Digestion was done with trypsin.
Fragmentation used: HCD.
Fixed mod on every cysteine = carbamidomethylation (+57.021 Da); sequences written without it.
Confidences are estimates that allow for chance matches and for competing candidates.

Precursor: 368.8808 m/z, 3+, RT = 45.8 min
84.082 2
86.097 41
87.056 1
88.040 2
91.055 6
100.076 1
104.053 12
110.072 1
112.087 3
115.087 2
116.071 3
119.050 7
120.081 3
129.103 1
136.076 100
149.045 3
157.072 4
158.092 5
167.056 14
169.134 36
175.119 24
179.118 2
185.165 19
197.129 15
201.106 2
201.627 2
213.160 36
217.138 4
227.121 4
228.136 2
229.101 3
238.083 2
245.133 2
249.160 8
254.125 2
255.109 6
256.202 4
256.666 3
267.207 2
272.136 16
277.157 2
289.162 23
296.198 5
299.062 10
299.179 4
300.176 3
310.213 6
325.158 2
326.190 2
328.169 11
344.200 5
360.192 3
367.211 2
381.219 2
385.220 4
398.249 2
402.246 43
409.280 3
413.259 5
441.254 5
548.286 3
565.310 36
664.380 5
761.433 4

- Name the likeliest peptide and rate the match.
  VLMPVYLNR
Probability: 99%

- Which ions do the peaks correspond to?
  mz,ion
86.10,immonium L/I
87.06,immonium N
104.05,immonium M
112.09,immonium R-NH3
136.08,immonium Y
158.09,y1-NH3
169.13,int. PV-CO
175.12,y1
185.17,a2
197.13,int. PV
201.11,int. MP-CO
201.63,y3 2+
213.16,b2
217.14,int. LM-CO
228.14,int. LN
229.10,int. MP
245.13,int. LM
249.16,int. YL-CO
272.14,y2-NH3
277.16,int. YL
289.16,y2
326.19,b3-H2O
328.17,int. MPV
344.20,b3
360.19,int. PVY
381.22,y6 2+
385.22,y3-NH3
402.25,y3
413.26,a4
441.25,b4
548.29,y4-NH3
565.31,y4
664.38,y5
761.43,y6

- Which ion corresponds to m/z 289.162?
  The peak at m/z 289.162 is the ion y2, which here means the last 2 residues (NR), charge 1+.

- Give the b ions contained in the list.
  b2, b3 and b4.

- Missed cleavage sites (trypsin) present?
  No.

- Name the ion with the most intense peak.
  m/z 136.076 represents immonium Y, namely the immonium ion of tyrosine.